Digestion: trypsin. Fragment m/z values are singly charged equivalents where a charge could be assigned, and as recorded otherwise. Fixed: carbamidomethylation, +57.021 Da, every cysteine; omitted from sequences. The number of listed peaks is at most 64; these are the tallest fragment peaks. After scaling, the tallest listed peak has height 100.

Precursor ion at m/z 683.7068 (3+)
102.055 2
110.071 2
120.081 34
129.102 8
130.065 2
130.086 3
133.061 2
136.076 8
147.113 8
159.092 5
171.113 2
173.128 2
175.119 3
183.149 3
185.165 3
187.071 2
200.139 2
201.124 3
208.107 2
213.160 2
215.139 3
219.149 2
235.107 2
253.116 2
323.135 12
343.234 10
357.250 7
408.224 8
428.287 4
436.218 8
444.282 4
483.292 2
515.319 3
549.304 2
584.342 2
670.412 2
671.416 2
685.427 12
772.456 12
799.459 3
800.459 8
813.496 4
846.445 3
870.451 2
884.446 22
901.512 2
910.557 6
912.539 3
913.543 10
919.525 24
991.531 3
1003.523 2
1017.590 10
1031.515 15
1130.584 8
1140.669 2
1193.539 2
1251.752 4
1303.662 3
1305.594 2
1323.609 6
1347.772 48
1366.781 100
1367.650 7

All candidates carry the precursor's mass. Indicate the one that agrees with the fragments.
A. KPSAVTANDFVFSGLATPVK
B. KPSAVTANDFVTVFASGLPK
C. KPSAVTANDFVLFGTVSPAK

KPSAVTANDFVFSGLATPVK, labeled A. Ion types: b and y; matched: 12 for A, 8 for B and 7 for C.

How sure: 0.99
Peaks accounted for: {"y1": 147.113, "y3": 343.234, "y4": 444.282, "y5": 515.319, "y7": 685.427, "y8": 772.456, "y9": 919.525, "b5": 483.292, "b6": 584.342, "b9": 884.446, "b10": 1031.515, "b11": 1130.584, "y1-H2O": 129.102, "y1-NH3": 130.086, "y9-H2O": 901.512, "a10": 1003.523, "immonium F": 120.081}